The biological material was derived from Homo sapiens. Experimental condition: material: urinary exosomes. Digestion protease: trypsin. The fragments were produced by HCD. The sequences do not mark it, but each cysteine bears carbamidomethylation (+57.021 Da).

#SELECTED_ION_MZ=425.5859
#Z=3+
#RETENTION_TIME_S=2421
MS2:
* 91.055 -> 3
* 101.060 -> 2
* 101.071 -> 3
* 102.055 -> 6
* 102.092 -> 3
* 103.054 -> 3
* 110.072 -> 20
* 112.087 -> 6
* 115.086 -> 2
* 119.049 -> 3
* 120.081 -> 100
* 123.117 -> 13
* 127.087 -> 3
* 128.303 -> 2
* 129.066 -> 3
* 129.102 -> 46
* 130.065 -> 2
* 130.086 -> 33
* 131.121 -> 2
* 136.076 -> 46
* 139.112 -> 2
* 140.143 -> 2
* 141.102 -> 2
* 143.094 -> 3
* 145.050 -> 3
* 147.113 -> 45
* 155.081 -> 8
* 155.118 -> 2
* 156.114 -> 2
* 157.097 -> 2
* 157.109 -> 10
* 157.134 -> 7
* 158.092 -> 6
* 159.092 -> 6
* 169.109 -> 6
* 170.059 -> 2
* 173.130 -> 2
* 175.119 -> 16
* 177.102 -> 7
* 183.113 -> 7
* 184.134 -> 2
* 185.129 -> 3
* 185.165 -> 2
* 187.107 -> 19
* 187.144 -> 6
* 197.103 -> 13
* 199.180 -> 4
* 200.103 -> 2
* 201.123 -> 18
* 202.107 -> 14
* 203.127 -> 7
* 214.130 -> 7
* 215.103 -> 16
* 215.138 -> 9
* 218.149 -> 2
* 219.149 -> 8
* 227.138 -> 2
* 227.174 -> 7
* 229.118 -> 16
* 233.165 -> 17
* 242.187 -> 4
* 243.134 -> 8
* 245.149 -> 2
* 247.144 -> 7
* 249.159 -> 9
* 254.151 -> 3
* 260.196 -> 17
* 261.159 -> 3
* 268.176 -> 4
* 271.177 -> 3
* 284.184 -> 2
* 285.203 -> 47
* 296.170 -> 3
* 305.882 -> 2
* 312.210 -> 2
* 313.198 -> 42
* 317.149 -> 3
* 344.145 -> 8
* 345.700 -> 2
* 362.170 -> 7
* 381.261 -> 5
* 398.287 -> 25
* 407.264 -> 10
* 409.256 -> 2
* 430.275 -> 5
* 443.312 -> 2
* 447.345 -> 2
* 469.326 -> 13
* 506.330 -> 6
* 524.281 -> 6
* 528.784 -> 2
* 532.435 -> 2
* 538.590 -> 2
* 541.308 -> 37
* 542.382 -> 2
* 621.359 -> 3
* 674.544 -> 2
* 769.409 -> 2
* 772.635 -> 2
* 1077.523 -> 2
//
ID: RGVIDLDVFLK
Estimated confidence: very strong
Close rivals: none found
PTMs: none; Molecular formula: C59H99N15O16; Calculated monoisotopic mass: 1273.7394 Da; Bonds covered: 8 of 10; Neutral mass: 1273.736 Da; Stretches of unproven order: R1-G2, I4-D5
Peak identities:
imm(R-NH3): 112.087
imm(F): 120.081
y1-H2O: 129.102
y1-NH3: 130.086
y1: 147.113
GV internal: 157.097
DV-CO internal: 187.107
b2-NH3: 197.103
ID-CO internal: 201.123
b2: 214.130
DV internal: 215.103
VF-CO internal: 219.149
ID internal: 229.118
FL-CO internal: 233.165
y2-H2O: 242.187
VF internal: 247.144
y2: 260.196
FL internal: 261.159
a3: 285.203
b3-NH3: 296.170
b3: 313.198
DLD internal: 344.145
DVF internal: 362.170
y3: 407.264
b4-NH3: 409.256
y4: 506.330
b5-NH3: 524.281
b5: 541.308
y5: 621.359